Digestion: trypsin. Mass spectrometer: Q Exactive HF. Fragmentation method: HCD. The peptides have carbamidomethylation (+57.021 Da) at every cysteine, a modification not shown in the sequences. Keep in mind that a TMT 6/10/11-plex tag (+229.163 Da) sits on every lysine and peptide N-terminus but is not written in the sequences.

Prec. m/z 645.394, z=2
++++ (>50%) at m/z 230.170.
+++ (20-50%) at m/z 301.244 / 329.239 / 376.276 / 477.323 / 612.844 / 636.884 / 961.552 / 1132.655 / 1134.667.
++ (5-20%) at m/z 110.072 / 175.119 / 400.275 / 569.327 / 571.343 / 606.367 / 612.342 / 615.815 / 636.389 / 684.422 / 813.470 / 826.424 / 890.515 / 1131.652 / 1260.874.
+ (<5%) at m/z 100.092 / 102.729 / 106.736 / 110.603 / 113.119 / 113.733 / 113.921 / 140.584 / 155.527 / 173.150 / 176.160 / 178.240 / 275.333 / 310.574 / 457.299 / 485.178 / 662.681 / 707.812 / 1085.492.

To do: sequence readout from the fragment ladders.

Precursor: m/z 645.394; charge: 2+; neutral mass: 1288.773 Da.

y series from the C-terminal end, starting value H2O + H+ (19.018):
y1 376.276: +357.258 = K(+229.16)
y2 477.323: +101.047 = T
y3 606.367: +129.044 = E
y 890.515: +284.148 = possibly Q + R (order not shown)
y 961.552: +71.037 = A
Gap between the last y ion and the whole peptide (MH+): 328.23 = V with the terminal +229.16

Here is the b series, read from the N-terminus and starting from a proton (1.007):
b1 329.239: +328.232 = V with the terminal +229.16
b2 400.275: +71.036 = A
b3 457.299: +57.024 = G
b4 571.343: +114.044 = N
b5 684.422: +113.079 = L/I
b6 813.470: +129.048 = E
Difference between MH+ less water and the last b ion: 458.30 = possibly K(+229.16) + T (order not shown)

The matched peptide reads VAGNLETK and has a calculated mass of 1288.776 Da. The masses do not tell L from I, so that choice is not read from the ladders.

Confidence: secure
Ion assignments:
230.170 whole tag
329.239 b1
376.276 y1
961.552 y7
301.244 a1
477.323 y2
636.884 parent-NH3 2+
400.275 b2
890.515 y6
813.470 b6
684.422 b5
636.389 parent-H2O 2+
606.367 y3
571.343 b4
457.299 b3